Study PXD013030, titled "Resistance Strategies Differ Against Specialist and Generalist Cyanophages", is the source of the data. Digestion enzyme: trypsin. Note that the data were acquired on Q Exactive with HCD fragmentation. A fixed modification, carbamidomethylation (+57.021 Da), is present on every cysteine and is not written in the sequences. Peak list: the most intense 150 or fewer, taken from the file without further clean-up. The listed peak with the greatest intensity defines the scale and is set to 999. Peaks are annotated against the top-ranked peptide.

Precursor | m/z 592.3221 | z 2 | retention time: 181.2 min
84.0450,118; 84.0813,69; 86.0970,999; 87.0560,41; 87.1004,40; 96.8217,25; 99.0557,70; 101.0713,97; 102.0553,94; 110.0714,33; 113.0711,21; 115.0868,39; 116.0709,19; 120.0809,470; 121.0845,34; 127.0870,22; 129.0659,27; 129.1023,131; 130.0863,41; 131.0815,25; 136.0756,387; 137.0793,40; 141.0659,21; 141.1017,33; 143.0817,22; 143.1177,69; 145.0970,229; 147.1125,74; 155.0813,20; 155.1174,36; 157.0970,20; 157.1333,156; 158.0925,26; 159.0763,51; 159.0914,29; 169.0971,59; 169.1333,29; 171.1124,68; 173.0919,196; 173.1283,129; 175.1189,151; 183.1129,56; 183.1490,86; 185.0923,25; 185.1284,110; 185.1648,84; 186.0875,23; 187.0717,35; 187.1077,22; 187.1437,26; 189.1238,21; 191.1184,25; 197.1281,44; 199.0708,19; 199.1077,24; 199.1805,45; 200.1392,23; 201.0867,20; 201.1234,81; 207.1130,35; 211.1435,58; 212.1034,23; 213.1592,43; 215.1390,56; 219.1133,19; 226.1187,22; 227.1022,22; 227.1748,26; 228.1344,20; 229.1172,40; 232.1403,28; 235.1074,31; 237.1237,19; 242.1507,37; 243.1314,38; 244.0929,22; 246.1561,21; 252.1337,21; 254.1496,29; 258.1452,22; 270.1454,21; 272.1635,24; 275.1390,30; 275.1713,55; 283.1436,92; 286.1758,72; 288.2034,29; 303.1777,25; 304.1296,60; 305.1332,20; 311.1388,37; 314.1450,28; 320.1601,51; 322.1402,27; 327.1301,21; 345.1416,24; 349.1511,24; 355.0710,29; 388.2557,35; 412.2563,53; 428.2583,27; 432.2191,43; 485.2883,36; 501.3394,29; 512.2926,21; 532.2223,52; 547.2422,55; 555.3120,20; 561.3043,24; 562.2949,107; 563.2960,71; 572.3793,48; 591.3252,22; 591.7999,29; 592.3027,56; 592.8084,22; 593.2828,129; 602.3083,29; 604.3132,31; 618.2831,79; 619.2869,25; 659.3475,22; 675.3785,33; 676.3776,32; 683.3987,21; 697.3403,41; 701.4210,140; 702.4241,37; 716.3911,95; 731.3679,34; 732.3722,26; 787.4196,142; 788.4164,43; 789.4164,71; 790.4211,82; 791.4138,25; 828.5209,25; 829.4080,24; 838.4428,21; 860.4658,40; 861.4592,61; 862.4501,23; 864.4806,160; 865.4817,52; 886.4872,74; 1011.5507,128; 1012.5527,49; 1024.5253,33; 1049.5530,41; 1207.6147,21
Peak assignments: 147.1125: y1+ +K, 275.1713: y3+ +GA, 388.2557: y4+ +L, 501.3394: y5+ +L, 572.3793: y6+ +A, 701.4210: y7+ +E, 864.4806: y8+ +Y, 1011.5507: y9+ +F, 173.0919: b2+ +TA, 320.1601: b3+ +F, 129.1023: y1-H2O+, 130.0863: y1-NH3+, 200.1392: y2-H2O+, 201.1234: y2-NH3+, 258.1452: y3-NH3+, 155.0813: b2-H2O+, 145.0970: a2+, 101.0713: internal GA-CO, 129.0659: internal GA, 143.1177: internal LG-CO, 157.1333: internal AL-CO, 171.1124: internal LG, 185.1284: internal AL, 191.1184: internal AF-CO, 199.1805: internal LL-CO, 201.0867: internal EA, 219.1133: internal AF, 227.1748: internal LL, 242.1507: internal LGA, 283.1436: internal FY-CO, 311.1388: internal FY, 84.0450: E-H2O immonium, 84.0813: K-NH3 immonium, 86.0970: L/I immonium, 102.0553: E immonium, 120.0809: F immonium, 136.0756: Y immonium, 87.1004: L/I immonium isotope, 121.0845: F immonium isotope, 137.0793: Y immonium isotope, 702.4241: y7+ isotope, 865.4817: y8+ isotope, 1012.5527: y9+ isotope
Call: TAFYEALLGAK
How sure: firm
Mods: none | Formula: C56H86N12O16 | Mass error: +1.0 ppm | Bond coverage: 8 of 10 | Observed mass: 1182.630 Da